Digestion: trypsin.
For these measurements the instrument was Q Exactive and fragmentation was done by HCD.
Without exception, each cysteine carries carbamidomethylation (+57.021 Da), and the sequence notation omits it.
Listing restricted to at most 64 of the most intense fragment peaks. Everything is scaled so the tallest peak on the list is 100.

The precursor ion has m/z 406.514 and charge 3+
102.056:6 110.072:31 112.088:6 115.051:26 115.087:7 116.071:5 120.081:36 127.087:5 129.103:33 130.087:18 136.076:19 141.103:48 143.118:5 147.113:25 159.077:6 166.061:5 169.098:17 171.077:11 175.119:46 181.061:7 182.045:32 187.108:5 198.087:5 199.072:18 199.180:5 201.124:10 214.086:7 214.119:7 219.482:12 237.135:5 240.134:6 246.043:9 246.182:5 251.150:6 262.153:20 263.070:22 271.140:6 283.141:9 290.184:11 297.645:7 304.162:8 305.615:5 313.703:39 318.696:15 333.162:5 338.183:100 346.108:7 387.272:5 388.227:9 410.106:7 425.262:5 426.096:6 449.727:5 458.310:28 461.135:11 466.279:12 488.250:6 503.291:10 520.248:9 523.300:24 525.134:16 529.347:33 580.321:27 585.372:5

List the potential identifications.
DM(ox)M(ox)DIK(gg)YR
Confidence: high

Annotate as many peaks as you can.
- imm. R-NH3, 112.088
- imm. Y, 136.076
- y1, 175.119
- b2-CH4SO, 199.072
- b2, 263.070
- y2, 338.183
- b3-CH4SO, 346.108
- b3, 410.106
- b4-CH4SO, 461.135
- b4, 525.134
- y3, 580.321

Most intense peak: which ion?
Assignment for m/z 338.183: y2, i.e. the last 2 residues (YR), charge 1+.

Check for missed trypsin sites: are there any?
No.

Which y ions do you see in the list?
y1, y2 and y3.

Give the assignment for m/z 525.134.
The peak at m/z 525.134 is the ion b4, which here means the first 4 residues (DMMD), charge 1+.